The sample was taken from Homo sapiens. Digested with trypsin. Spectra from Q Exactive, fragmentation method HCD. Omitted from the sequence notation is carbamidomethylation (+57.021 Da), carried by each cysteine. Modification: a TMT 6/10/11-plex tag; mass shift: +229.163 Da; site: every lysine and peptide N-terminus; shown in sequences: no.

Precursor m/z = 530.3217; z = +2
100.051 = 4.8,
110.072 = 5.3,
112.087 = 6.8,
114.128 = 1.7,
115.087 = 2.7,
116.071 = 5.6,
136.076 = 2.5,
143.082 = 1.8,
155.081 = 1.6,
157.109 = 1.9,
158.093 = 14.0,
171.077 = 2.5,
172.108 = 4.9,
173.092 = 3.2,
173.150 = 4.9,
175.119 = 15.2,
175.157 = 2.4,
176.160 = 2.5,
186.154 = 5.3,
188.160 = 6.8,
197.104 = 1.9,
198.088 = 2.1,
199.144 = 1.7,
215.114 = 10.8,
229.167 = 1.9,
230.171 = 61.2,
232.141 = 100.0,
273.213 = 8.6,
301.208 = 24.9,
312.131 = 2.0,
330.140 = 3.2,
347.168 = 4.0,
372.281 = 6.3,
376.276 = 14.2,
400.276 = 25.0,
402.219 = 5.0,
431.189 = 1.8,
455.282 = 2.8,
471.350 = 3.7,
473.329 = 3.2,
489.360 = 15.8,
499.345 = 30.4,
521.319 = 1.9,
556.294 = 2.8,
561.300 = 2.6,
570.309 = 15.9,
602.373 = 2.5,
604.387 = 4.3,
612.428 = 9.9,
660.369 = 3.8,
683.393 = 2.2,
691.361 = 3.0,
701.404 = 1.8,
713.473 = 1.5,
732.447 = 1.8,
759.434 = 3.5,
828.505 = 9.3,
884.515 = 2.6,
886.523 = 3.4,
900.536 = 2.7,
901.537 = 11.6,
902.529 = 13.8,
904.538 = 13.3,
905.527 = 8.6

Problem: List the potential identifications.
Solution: AVVITDGR
Match confidence: 99%

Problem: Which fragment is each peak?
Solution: y1+ +R = 175.119; y2+ +G = 232.141; y3+ +D = 347.168; y5+ +IT = 561.300; y6+ +V = 660.369; y7+ +V = 759.434; b1+ +A = 301.208; b2+ +V = 400.276; b3+ +V = 499.345; b4+ +I = 612.428; b5+ +T = 713.473; b6+ +D = 828.505; y1-H2O+ = 157.109; y1-NH3+ = 158.093; y2-NH3+ = 215.114; y3-NH3+ = 330.140; y4-NH3+ = 431.189; a1+ = 273.213; a2+ = 372.281; a3+ = 471.350; precursor-H2O++ = 521.319; internal-VV = 199.144; imm R-NH3 = 112.087; tag ion = 230.171

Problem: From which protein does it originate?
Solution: Collagen alpha-2(VI) chain (COL6A2, P12110), residues 727 to 734.